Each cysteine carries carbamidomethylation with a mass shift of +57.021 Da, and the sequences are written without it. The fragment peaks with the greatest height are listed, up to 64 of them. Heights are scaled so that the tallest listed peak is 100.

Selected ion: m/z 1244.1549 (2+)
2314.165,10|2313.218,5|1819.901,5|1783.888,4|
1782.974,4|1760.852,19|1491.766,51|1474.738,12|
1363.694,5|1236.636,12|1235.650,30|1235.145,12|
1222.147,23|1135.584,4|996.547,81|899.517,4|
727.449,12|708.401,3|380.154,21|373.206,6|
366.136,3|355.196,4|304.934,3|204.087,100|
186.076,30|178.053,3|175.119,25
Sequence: VTTAVVRPGDQFVNNAIQTATER (90%)
Modified residues: none | Elemental formula: C106H175N33O36 | Monoisotopic mass: 2486.2877 Da | Matched intensity: 55% | Cleavages seen: 6 of 22 | Protein match: Peroxidasin (DPMN_039541, A0A9D4CW58) | Order taken from the database: V1-A4, V5-R7, P8-D10, F12-I17, Q18-E22
Ions assigned: y1 at 175.119 | y12 at 1363.694 | y13 at 1491.766 | y16 at 1760.852 | b4 at 373.206 | b7 at 727.449 | b10 at 996.547 | b17 at 1782.974 | b22 at 2313.218 | y13-NH3 at 1474.738 | y21-NH3(2+) at 1135.584 | b4-H2O at 355.196 | p-H2O(2+) at 1235.145 | p-NH3(2+) at 1235.650

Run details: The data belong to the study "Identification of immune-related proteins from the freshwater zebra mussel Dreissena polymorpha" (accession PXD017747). The sample comes from Dreissena polymorpha. Protease used: trypsin. Note that the instrument was Q Exactive HF.